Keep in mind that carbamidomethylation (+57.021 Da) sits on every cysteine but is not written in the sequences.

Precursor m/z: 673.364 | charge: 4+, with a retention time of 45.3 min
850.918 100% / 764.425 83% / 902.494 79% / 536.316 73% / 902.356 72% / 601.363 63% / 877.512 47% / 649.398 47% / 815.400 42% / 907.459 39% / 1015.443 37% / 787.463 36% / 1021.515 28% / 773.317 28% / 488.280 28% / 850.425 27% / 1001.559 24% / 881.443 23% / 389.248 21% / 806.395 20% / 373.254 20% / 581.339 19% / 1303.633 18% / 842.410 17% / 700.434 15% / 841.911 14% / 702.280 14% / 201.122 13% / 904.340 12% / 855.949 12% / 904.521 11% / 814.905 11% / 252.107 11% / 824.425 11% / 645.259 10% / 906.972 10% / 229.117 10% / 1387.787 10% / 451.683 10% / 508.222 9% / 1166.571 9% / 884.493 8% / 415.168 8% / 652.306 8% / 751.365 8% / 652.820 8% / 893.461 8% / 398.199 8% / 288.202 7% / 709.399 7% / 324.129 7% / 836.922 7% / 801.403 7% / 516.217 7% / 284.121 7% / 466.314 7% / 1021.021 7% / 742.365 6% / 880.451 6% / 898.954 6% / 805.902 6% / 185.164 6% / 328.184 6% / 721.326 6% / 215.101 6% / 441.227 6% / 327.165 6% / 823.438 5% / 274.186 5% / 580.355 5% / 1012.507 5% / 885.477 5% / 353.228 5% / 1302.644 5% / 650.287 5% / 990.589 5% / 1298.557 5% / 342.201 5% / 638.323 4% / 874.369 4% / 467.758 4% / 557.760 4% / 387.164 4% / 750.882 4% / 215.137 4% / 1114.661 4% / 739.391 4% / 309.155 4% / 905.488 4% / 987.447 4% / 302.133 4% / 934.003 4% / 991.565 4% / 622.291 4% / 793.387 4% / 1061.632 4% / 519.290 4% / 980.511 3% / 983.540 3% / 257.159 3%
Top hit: RPVIN(+0.98)AGDGVGEHPTQALLDIFTIR, high
Modified residues: deamidation on N5; Chemical formula: C119H192N34O37; Calculated monoisotopic mass: 2689.4188 Da; Explained intensity: 51%; Cleavages seen: 18 of 24; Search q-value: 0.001; Protein: Multifunctional protein CAD (CAD, P27708); Observed mass: 2689.427 Da; Order not fixed by the main ion series: R1-V3, A6-G7, G11-E12, P14-T15, I24-R25
Fragment annotation: IN(+0.98)-CO internal at 201.122 | TI internal at 215.137 | IN(+0.98) internal at 229.117 | y2 at 288.202 | PTQ-H2O internal at 309.155 | GEH internal at 324.129 | PTQ internal at 327.165 | VIN(+0.98) internal at 328.184 | LLD internal at 342.201 | b3 at 353.228 | y3 at 389.248 | PTQA internal at 398.199 | b9++ at 441.227 | b4 at 466.314 | y4-NH3 at 519.290 | y4 at 536.316 | b5 at 581.339 | y5 at 649.398 | b7 at 709.399 | b15++ at 751.365 | y6 at 764.425 | b16-H2O++ at 806.395 | b16++ at 815.400 | b8 at 824.425 | b17-H2O++ at 841.911 | b17-NH3++ at 842.410 | b17++ at 850.918 | y15++ at 855.949 | y7 at 877.512 | b9 at 881.443 | b18-NH3++ at 898.954 | y16++ at 905.488 | b18++ at 907.459 | y17++ at 934.003 | b10 at 980.511 | y8 at 990.589 | b20-H2O++ at 1012.507 | b20++ at 1021.515 | y9 at 1061.632 | b12 at 1166.571 | b13 at 1303.633 | y12 at 1387.787

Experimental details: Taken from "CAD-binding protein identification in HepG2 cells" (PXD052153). Sample: Homo sapiens. Sample conditions: strain: HepG2; material: cell lysate; genotype: stable expression of FLAG-tagged CAD; treatment: pull-down with bait FLAG-CAD; extract: anti-FLAG M2 affinity purification, on-bead tryptic digest. The proteins underwent trypsin digestion. Tandem mass spectra were obtained on Q Exactive by means of HCD fragmentation.